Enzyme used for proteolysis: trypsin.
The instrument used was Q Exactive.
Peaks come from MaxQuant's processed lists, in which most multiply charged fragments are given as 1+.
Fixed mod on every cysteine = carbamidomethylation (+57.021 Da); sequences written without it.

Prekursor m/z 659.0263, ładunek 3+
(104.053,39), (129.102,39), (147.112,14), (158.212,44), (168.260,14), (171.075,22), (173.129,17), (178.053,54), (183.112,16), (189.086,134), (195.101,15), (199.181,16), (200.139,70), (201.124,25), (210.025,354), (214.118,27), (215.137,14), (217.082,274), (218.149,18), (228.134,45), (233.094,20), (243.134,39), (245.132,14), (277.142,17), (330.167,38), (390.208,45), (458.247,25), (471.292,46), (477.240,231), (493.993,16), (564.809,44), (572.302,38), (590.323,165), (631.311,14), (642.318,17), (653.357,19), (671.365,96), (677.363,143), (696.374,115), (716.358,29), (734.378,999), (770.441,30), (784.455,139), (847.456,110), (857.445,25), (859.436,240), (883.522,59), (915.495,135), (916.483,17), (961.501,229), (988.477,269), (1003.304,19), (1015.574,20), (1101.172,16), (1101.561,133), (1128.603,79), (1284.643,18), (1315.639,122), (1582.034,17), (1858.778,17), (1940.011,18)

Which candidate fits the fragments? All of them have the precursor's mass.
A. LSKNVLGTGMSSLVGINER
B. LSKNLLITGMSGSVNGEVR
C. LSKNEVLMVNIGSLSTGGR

C

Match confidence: 99%
Assignments: y8 = 734.378, y5 = 477.240, y10 = 961.501, y6 = 590.323, y7 = 677.363, b7 = 784.455, b8 = 915.495, int ST = 189.086, y9 = 847.456, b6 = 671.365, b10 = 1128.603, int NI-28 = 200.139, y4 = 390.208, int NI = 228.134, b10(2+) = 564.809, immonium M = 104.053, b5 = 572.302, y8-18 = 716.358, int VN = 214.118, b8(2+) = 458.247, b2 = 201.124, int ST-18 = 171.075, precursor-17(3+) = 653.357, a2 = 173.129, b2-18 = 183.112, int LM = 245.132